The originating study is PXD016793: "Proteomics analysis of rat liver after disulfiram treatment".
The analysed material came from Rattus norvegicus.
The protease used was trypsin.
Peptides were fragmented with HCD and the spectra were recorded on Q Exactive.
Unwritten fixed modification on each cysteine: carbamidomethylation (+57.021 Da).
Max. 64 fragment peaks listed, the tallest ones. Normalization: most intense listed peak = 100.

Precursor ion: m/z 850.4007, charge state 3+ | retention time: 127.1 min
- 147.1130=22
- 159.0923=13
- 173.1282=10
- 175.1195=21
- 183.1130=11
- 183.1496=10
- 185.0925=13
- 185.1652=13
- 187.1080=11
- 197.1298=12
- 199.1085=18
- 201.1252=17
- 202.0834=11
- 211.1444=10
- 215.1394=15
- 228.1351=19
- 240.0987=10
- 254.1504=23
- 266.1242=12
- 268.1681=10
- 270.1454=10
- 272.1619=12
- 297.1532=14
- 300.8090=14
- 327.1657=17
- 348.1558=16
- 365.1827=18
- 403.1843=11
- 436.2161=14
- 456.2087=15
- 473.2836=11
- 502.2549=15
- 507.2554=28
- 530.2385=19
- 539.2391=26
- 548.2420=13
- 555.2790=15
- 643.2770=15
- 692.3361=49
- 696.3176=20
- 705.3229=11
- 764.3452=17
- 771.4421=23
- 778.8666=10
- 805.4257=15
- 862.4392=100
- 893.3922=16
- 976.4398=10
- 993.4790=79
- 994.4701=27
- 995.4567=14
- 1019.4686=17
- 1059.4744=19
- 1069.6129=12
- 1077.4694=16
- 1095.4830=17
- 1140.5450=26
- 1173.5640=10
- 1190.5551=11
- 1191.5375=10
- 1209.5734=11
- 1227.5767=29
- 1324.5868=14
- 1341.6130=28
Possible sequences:
  HQHVFDETTLNSFMGLGQAAW[Dioxidation]K (confidence 0.90)
PTMs: dioxidation on W21
Formula: C113H165N31O35S
Calculated monoisotopic mass: 2548.1805 Da
Mass error: -0.1 ppm
Share of listed intensity explained: 63%
Bond coverage: 17 of 21
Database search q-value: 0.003
Protein's organism: Rattus norvegicus
Neutral mass: 2548.180 Da
Order not shown by the fragments: H1-Q2, F5-D6, G17-Q18
Fragment assignments: 147.1130: y1; 365.1827: y2; 436.2161: y3; 507.2554: y4; 692.3361: y6; 805.4257: y7; 862.4392: y8; 993.4790: y9; 1140.5450: y10; 1227.5767: y11; 1341.6130: y12; 266.1242: b2; 403.1843: b3; 502.2549: b4; 764.3452: b6; 893.3922: b7; 1095.4830: b9; 548.2420: b9++; 705.3229: b12++; 778.8666: b13++; 348.1558: y2-NH3; 1209.5734: y11-H2O; 1324.5868: y12-NH3; 976.4398: b8-H2O; 1077.4694: b9-H2O; 539.2391: b9-H2O++; 1190.5551: b10-H2O; 1191.5375: b10-NH3; 696.3176: b12-H2O++; 197.1298: int. TL-H2O; 202.0834: int. NS; 215.1394: int. TL; 228.1351: int. LN; 159.0923: immonium W